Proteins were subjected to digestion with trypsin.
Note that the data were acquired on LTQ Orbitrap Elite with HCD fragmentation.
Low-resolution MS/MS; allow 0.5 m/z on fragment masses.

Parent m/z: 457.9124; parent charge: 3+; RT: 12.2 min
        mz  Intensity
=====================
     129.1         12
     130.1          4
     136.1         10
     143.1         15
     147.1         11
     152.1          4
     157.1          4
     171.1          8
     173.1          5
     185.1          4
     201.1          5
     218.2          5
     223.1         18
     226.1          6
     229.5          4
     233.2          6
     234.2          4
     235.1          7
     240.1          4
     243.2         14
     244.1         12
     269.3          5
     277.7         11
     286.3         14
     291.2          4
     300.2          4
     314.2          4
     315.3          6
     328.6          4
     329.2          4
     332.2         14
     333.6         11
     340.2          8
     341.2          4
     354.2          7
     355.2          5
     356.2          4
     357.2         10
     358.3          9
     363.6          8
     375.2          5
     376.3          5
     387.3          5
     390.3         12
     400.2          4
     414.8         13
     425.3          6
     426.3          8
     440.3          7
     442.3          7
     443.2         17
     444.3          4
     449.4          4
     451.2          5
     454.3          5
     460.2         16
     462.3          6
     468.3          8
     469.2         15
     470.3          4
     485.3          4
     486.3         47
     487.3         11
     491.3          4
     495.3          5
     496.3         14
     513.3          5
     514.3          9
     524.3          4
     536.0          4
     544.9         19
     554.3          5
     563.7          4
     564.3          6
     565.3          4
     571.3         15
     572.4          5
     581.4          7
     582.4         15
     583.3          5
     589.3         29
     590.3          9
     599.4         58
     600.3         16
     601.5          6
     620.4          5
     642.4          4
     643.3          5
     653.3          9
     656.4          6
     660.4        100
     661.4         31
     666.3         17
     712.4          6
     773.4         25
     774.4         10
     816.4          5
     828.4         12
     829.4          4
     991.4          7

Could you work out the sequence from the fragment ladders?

Precursor m/z = 457.9124, charge = 3+, neutral mass = 1370.715 Da.

The y ions, taken from the C-terminus, build up from water plus a proton (19.018):
y1 147.1: +128.1 = K/Q
y2 218.2: +71.1 = A
y3 332.2: +114.0 = N
y4 460.2: +128.0 = K/Q
y5 589.3: +129.1 = E
y6 660.4: +71.1 = A
y7 773.4: +113.0 = L/I
Intact peptide (MH+) less the final y ion: 598.3 = an unresolved gap

Reading the b ions from the N-terminus, with a proton (1.007) as the start:
b2 243.2: +242.2 = perhaps E + L/I, or K/Q + N (order unknown)
b4 486.3: +243.1 = perhaps D + K/Q, or E + N, or G + W, or R + S (order unknown)
b5 599.4: +113.1 = L/I
b6 712.4: +113.0 = L/I

Sequence with mass gaps: (242.2 Da)(243.1 Da)LLAE(K/Q)NA(K/Q). Mass does not tell L from I, so L stands for either.

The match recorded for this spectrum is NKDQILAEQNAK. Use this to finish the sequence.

Gap 242.2 -> NK (242.138)
Gap 243.1 -> DQ (243.086)
Its calculated mass is 1370.715 Da, and the precursor gives 1370.715.

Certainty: very high
Marked peaks: {"y1-H2O": 129.1, "y1": 147.1, "y2-NH3": 201.1, "y2": 218.2, "b2-NH3": 226.1, "b2": 243.2, "y3-H2O": 314.2, "y3": 332.2, "b3-H2O": 340.2, "b6²⁺": 357.2, "y7²⁺": 387.3, "y4-H2O": 442.3, "y4-NH3": 443.2, "y4-NH3 13C": 444.3, "y4": 460.2, "b4-H2O": 468.3, "b4-NH3": 469.2, "b4-NH3 13C": 470.3, "b4": 486.3, "b4 13C": 487.3, "y5-H2O or a5": 571.3, "b5-H2O": 581.4, "b5-NH3": 582.4, "b5-NH3 13C": 583.3, "y5": 589.3, "y5 13C": 590.3, "b5": 599.4, "b5 13C": 600.3, "y6": 660.4, "y6 13C": 661.4, "b6": 712.4, "y7": 773.4, "y7 13C": 774.4}